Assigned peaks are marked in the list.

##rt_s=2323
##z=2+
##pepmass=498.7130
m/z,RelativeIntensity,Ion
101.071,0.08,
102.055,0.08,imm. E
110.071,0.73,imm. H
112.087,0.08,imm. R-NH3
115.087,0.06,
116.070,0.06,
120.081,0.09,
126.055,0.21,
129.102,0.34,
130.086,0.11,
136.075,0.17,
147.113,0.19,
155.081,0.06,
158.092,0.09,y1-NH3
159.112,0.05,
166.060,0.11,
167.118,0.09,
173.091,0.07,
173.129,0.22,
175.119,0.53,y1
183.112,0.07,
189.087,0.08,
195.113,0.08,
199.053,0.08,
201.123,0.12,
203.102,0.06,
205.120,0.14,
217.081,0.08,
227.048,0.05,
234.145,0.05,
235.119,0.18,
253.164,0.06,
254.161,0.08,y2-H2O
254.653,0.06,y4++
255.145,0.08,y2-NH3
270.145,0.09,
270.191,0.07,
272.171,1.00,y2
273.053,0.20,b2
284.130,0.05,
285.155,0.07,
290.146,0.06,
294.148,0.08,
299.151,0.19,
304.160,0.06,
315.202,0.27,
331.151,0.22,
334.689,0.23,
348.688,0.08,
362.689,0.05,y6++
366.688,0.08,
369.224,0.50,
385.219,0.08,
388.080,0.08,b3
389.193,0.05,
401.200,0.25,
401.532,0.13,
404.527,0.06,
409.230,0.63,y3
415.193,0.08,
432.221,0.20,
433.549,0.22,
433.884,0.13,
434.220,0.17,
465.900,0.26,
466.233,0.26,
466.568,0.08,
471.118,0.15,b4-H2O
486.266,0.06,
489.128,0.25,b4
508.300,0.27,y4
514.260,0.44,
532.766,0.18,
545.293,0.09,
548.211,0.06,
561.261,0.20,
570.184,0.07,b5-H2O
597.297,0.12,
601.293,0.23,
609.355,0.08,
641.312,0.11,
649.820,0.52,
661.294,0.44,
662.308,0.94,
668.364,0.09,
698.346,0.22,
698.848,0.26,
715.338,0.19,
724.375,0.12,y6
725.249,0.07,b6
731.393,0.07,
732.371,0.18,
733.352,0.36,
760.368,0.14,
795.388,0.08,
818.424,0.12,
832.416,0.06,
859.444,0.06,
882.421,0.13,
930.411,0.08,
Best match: C[Pyro-carbamidomethyl]EDTVHPR (prob. 0.75)

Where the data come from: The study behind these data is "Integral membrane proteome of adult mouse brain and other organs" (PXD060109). Sample origin: Mus musculus. The sample: genotype: wild type; material: heart; extract: integral membrane fraction (carbonate-extracted); time: adult. Cleavage enzyme: trypsin.